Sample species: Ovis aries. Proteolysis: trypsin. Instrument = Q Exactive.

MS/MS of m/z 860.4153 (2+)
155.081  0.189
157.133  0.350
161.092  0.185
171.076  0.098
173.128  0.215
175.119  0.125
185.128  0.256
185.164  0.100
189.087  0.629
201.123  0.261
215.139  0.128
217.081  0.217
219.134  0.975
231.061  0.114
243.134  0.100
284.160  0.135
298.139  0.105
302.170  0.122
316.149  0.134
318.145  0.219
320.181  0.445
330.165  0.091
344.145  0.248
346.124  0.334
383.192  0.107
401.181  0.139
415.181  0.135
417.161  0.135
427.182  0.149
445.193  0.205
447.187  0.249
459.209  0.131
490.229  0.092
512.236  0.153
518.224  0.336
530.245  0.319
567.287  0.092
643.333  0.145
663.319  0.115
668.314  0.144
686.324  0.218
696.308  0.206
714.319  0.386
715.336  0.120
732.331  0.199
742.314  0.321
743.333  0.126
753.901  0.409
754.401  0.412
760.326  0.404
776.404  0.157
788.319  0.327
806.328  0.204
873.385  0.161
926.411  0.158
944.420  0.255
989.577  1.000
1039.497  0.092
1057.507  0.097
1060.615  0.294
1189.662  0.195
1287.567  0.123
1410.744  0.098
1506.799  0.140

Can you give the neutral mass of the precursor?
Neutral mass: 1718.816 Da; formula: (m/z − 1.00728) × 2.

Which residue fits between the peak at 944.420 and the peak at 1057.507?
Delta = 113.087; match: leucine or isoleucine (L/I) (residue mass 113.084).

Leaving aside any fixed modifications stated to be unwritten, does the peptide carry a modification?
Yes, it is modified: deamidation on N8 and deamidation on N11.

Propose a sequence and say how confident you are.
AISEELDN(+0.98)ALN(+0.98)DITSL - very high, 98%

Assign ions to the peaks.
ion	m/z
y2	219.13
y3	320.18
a2	157.13
int. SEE	346.12
b5	530.25
y2-H2O	201.12
b2	185.13
b9	944.42
int. LDN(+0.98)	344.15
int. N(+0.98)DIT	445.19
b8	873.39
b9-H2O	926.41
y7	776.40
b5-H2O	512.24
b6	643.33
int. LDN(+0.98)A	415.18
int. ISEE	459.21
b12	1287.57
y3-H2O	302.17
y6	663.32
b4-H2O	383.19
b10	1057.51
b10-H2O	1039.50
int. ISE	330.17

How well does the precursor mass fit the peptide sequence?
Computed m/z 860.4122, giving +3.6 ppm error.

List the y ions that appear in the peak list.
y2, y3, y6 and y7.

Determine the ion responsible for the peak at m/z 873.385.
You are looking at b8 at m/z 873.385, which corresponds to the first 8 residues (AISEELDN), charge 1+.